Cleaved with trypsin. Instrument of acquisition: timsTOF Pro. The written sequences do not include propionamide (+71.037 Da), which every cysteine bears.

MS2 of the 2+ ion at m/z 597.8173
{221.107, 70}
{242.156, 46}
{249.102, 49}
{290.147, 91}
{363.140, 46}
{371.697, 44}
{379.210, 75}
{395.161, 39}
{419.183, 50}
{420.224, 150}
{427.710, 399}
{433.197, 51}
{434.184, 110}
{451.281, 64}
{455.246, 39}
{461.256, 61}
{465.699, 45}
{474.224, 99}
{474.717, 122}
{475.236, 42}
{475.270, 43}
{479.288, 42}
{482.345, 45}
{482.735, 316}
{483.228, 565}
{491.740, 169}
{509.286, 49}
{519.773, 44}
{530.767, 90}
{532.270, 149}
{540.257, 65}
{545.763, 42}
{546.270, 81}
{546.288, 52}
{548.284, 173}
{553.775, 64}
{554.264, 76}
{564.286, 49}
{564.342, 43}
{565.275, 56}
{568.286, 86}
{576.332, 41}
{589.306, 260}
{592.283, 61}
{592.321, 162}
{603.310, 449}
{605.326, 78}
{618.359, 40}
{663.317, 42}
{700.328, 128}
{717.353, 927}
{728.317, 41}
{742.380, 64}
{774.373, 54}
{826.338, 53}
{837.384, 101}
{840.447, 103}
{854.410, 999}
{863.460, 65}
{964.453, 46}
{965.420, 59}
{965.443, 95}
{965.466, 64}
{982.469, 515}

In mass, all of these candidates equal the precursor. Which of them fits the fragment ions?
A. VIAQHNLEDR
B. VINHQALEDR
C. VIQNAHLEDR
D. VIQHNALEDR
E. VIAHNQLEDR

D, VIQHNALEDR.

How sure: confident, 99%
Fragment annotation: 290.147 (y2), 379.210 (internal-IQH), 419.183 (y3), 427.710 (y7++), 461.256 (b4-NH3), 482.735 (y8-H2O++), 483.228 (y8-NH3++), 491.740 (y8++), 532.270 (y4), 548.284 (y9++), 589.306 (precursor-NH3++), 592.321 (b5), 603.310 (y5), 700.328 (y6-NH3), 717.353 (y6), 837.384 (y7-NH3), 854.410 (y7), 964.453 (y8-H2O), 965.443 (y8-NH3), 982.469 (y8)